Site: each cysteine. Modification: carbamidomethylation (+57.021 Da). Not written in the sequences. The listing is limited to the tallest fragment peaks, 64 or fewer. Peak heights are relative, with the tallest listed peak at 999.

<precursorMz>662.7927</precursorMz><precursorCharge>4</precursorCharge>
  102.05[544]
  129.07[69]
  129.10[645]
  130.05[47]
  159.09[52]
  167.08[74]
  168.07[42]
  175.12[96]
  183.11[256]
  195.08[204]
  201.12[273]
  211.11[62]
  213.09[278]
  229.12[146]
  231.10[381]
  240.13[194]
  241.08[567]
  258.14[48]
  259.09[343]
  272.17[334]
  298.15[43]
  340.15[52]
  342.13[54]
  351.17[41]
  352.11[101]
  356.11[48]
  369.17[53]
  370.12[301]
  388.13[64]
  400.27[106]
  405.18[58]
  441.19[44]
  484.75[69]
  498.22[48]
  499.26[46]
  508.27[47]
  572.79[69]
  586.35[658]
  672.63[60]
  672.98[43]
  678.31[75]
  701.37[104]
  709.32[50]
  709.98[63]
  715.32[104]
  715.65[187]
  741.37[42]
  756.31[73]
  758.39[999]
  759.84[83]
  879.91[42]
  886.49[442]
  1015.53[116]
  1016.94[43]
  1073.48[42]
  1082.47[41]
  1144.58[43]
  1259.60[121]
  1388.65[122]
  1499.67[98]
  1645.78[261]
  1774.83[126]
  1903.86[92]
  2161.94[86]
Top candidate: EEEVEEEEKEEDEEKGDWKPR, confident
Mods: none
Elemental formula: C110H166N28O48
Mass error: +0.3 ppm
Backbone bonds with an ion: 18 of 20
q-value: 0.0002
Residues whose order the peaks leave open: K9-E10
Peak identities: 758.39 -> y6, 586.35 -> y4, 241.08 -> b2-H2O, 102.05 -> a1, 886.49 -> y7, 231.10 -> a2, 259.09 -> b2, 272.17 -> y2, 370.12 -> b3-H2O, 201.12 -> int(EV-CO), 1645.78 -> y13, 240.13 -> int(EK-H2O), 229.12 -> int(EV), 1774.83 -> y14, 1388.65 -> y11, 1259.60 -> y10, 1015.53 -> y8, 400.27 -> y3, 701.37 -> y5, 1499.67 -> y12-H2O, 175.12 -> y1, 1903.86 -> y15, 2161.94 -> y17, 678.31 -> y16³⁺, 572.79 -> y9²⁺, 388.13 -> b3, 211.11 -> int(EV-H2O), 159.09 -> immonium W, 258.14 -> int(EK), 508.27 -> y8²⁺, 499.26 -> y8-H2O²⁺, 1144.58 -> y9, 1016.94 -> y16²⁺, 741.37 -> y6-NH3

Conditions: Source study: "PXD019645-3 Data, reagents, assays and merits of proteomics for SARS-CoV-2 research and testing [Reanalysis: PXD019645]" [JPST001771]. The study provides deep proteomes of cell line models used in SARS-CoV-2 research (Calu-3, Caco-2, ACE2-transfected A549, Vero E6) and follows proteome changes upon SARS-CoV-2 infection of Vero E6 cells. It also builds spectral libraries for DIA and PRM assays of viral proteins. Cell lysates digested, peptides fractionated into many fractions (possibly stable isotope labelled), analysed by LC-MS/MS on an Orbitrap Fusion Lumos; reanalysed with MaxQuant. The sample: material: cells. Protease: trypsin. The mass spectrometer was Orbitrap Fusion Lumos.